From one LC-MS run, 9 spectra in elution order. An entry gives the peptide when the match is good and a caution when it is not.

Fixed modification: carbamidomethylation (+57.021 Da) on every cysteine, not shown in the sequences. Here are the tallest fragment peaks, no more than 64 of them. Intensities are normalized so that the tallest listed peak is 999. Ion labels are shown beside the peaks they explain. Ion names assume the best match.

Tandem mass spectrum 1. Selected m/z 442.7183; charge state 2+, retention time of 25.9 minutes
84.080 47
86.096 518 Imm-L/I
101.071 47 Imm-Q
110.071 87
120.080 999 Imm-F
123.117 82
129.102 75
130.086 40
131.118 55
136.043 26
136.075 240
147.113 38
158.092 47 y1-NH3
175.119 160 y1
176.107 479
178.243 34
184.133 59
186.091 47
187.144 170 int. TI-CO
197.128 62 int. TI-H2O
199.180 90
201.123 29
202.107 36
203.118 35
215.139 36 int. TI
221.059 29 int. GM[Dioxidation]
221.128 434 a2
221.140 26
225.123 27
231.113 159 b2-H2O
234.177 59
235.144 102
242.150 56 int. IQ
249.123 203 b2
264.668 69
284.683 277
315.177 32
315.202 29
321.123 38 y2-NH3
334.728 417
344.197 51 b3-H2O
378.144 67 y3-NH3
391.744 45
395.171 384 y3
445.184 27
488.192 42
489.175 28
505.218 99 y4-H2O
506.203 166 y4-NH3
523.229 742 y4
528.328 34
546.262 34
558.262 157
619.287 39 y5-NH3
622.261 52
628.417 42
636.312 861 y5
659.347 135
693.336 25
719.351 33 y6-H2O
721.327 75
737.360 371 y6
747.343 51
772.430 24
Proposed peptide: FTIQGM[Dioxidation]R, fairly confident, 90%
Mods: dioxidation on M6
Intensity explained: 64%

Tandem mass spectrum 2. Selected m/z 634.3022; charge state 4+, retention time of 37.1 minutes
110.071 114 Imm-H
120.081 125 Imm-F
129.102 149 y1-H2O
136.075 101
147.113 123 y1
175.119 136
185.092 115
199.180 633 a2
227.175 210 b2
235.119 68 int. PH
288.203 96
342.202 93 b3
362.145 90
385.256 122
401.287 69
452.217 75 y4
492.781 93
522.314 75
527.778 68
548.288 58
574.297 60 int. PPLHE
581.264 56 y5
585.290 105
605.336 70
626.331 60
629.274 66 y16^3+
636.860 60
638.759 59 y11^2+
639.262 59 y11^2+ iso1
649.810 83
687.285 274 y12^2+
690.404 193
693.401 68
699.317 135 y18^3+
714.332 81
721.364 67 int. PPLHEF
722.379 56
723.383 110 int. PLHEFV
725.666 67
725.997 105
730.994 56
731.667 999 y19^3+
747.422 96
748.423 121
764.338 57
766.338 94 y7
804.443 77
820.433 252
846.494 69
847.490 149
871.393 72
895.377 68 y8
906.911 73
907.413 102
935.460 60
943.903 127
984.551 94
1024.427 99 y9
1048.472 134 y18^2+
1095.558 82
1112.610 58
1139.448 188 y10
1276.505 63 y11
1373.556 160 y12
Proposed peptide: LLDPPLHEFVPHDEEGQEAM[Dioxidation]AK, fairly confident, 85%
Mods: dioxidation on M20
Intensity explained: 55%

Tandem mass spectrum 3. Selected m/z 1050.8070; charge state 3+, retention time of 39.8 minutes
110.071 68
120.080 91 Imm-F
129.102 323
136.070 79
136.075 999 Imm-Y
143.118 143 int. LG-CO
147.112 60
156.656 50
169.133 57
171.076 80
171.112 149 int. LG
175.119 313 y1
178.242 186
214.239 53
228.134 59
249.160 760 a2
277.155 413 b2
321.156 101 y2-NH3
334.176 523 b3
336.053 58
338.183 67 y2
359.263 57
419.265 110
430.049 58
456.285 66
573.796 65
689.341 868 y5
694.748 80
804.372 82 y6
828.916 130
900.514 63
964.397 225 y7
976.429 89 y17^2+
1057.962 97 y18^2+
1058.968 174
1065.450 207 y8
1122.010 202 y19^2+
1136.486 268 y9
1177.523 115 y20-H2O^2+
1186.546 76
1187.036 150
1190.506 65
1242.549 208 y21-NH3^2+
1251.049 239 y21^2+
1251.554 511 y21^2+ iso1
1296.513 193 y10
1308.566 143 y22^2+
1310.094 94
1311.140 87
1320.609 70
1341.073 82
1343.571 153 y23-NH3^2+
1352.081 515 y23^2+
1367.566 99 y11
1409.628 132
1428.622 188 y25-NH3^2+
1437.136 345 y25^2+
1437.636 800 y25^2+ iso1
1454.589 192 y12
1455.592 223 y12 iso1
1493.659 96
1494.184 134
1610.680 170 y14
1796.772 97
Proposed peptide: YLGLSDEEKYRGQGVSACATCDGFFYR as its M+1 isotope, confident, 99%
Mods: only the fixed ones
Intensity explained: 77%

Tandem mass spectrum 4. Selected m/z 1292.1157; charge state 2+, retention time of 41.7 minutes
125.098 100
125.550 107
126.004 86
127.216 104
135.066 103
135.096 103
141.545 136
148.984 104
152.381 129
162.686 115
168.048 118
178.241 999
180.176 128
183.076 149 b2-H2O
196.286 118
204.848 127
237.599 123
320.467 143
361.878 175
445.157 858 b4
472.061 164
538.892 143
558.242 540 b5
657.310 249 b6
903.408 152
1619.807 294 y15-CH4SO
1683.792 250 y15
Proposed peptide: [Acetyl]-ASEDLVAATPDTTDLVNYSGAM[Oxidation]KR, doubtful, 35%

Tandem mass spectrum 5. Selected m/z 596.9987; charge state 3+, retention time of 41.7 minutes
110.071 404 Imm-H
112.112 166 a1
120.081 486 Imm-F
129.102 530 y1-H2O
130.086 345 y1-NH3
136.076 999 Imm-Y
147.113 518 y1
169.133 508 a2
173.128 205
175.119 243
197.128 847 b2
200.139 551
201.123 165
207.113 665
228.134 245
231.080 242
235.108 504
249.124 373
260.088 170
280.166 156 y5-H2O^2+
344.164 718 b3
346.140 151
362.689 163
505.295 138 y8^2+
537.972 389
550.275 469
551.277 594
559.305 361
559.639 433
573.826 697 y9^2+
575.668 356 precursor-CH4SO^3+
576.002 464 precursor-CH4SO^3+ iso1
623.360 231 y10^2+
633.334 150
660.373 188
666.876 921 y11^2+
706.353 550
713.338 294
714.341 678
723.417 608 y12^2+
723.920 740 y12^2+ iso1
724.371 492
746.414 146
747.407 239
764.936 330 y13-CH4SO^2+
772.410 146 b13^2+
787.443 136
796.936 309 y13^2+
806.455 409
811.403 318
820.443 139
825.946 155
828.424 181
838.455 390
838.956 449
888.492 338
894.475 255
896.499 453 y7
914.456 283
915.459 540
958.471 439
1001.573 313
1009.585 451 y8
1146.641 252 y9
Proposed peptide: [Delta:H(2)C(2)]-IGM[Oxidation]ISVHLYRPFSVK, tentative, 60%

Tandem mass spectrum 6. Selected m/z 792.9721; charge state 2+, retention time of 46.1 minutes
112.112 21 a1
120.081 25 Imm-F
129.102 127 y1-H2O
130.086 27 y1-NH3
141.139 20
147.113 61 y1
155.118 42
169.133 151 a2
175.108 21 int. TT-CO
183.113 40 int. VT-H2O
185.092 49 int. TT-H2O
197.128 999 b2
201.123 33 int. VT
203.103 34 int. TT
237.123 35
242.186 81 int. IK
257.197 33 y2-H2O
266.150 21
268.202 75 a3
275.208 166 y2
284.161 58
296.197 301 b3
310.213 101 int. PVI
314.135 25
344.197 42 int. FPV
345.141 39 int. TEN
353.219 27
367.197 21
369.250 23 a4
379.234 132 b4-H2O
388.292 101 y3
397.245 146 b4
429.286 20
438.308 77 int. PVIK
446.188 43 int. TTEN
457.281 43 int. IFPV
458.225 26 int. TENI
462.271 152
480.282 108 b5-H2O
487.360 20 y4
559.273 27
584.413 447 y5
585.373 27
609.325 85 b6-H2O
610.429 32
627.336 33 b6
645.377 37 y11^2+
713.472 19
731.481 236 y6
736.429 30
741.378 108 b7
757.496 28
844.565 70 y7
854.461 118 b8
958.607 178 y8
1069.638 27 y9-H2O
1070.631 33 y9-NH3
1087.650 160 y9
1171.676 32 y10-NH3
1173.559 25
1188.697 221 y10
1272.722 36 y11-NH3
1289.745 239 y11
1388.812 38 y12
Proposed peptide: [Delta:H(2)C(2)]-IGVTTENIFPVIKK, leaning, 80%

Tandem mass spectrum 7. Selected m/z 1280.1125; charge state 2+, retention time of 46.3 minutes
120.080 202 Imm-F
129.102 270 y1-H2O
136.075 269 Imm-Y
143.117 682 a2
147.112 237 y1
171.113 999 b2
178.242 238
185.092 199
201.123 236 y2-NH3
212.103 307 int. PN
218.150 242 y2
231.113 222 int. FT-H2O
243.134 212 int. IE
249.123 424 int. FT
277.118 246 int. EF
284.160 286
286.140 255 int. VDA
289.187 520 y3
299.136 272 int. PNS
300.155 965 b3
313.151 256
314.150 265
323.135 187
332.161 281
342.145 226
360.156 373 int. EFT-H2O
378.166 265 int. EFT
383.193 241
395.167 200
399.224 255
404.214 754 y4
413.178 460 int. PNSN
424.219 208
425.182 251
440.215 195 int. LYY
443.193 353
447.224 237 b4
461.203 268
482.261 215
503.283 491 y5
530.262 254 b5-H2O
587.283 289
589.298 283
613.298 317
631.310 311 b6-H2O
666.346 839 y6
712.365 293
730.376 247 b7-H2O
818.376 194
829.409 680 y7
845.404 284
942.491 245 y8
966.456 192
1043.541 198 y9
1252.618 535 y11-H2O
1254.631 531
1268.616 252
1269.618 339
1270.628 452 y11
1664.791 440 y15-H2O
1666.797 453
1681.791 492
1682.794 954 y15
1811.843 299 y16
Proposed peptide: GIEFTTVEPNSNP[Oxidation]NTLYYVDAAK, tentative, 40%; GIEFTTVEP[Oxidation]NSNPNTLYYVDAAK, doubtful, 30%
Same sequence; the site is what is uncertain.

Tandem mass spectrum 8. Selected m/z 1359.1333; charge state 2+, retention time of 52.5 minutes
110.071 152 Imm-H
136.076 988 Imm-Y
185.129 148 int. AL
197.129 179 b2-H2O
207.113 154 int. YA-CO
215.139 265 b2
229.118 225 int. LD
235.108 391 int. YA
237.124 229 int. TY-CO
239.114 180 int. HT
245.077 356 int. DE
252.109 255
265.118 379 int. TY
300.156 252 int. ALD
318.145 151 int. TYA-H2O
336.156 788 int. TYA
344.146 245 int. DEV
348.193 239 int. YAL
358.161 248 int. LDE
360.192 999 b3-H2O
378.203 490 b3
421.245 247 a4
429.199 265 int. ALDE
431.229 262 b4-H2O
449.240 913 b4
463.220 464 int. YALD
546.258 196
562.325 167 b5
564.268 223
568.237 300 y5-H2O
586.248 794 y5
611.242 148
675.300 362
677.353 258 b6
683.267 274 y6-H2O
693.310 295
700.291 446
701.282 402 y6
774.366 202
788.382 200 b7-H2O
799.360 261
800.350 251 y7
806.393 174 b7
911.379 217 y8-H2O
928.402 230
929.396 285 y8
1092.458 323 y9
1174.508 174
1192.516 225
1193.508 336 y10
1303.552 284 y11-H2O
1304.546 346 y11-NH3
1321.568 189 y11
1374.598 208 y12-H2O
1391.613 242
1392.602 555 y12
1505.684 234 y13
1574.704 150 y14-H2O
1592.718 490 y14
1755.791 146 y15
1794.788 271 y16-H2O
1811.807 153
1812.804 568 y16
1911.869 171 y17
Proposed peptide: LTYALDEVGYSIAQTYEVN[Deamidated]HTEEA, fairly confident, 85%
Mods: deamidation on N19
Intensity explained: 83%

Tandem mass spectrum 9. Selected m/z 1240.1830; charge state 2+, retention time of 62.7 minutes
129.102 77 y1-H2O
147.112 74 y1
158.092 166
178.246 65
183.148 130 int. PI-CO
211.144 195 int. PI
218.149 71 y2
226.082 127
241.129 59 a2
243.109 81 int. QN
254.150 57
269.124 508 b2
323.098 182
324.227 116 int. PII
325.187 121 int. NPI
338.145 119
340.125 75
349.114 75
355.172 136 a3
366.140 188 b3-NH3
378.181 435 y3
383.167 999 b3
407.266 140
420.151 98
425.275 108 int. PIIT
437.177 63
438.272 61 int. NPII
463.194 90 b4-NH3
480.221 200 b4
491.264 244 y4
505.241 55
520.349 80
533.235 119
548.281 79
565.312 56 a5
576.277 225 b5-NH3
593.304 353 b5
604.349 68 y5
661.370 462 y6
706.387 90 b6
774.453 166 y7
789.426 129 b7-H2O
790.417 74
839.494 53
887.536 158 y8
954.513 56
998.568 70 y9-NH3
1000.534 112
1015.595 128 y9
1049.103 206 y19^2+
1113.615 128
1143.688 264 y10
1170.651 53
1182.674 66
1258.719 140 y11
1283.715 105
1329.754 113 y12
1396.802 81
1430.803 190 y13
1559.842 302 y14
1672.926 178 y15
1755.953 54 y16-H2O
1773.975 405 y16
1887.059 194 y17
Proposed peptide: [Delta:H(2)C(2)]-NQNPIITLETADKQLLGLICAK, leaning, 80%

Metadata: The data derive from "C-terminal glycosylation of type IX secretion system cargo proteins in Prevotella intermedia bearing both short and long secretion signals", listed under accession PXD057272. Sample origin: Prevotella intermedia ATCC 25611 = DSM 20706. Experimental condition: strain: ATCC 25611; medium: brain-heart infusion and tryptic soy broth with hemin, vitamin K and cysteine; time: 24 h growth. The sample was digested using trypsin. The mass spectrometer used for acquisition was Orbitrap Fusion Lumos.